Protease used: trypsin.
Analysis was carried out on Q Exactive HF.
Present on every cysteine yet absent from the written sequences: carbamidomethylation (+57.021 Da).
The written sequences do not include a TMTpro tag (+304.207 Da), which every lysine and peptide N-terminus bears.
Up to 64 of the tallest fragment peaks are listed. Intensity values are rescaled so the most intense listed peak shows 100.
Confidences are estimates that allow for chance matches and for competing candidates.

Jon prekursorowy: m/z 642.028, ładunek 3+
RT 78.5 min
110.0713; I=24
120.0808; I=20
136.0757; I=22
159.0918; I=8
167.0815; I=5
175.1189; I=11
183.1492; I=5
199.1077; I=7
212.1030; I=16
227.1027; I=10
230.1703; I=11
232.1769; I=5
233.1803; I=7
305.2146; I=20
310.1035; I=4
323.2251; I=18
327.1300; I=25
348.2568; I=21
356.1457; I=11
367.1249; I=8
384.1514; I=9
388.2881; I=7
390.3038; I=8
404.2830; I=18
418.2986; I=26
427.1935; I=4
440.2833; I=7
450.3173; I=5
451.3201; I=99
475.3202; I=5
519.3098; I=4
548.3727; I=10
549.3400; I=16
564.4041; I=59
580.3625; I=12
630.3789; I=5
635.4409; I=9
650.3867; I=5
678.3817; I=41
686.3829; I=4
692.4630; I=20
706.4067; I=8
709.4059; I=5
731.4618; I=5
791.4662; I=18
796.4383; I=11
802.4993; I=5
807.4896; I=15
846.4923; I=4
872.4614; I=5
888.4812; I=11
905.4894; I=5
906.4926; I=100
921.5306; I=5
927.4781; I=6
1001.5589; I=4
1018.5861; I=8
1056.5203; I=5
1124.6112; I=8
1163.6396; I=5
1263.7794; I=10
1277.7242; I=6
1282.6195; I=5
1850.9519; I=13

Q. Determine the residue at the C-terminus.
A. Residue: lysine (K).

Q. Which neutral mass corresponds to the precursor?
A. 1923.062 Da [(m/z − 1.00728) × 3].

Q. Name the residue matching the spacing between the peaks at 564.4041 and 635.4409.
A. The match is alanine (A): gap 71.0368, residue mass 71.0371.

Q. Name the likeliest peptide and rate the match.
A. IMELDPNDGALK (near certain, 99%)

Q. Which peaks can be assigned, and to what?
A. 212.1030 = internal PN, 305.2146 = tag ion, 327.1300 = internal DPN, 384.1514 = internal PNDG, 390.3038 = a1+, 418.2986 = b1+, 451.3201 = y1+, 549.3400 = b2+, 564.4041 = y2+, 635.4409 = y3+, 650.3867 = a3+, 678.3817 = b3+, 692.4630 = y4+, 791.4662 = b4+, 807.4896 = y5+, 888.4812 = b5-H2O+, 906.4926 = b5+, 921.5306 = y6+, 1001.5589 = y7-NH3+, 1018.5861 = y7+

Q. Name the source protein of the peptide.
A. Cytoplasmic dynein 2 heavy chain 1 (Dync2h1, Q9JJ79), residues 561 to 572 (other genes whose proteins hold it: 1).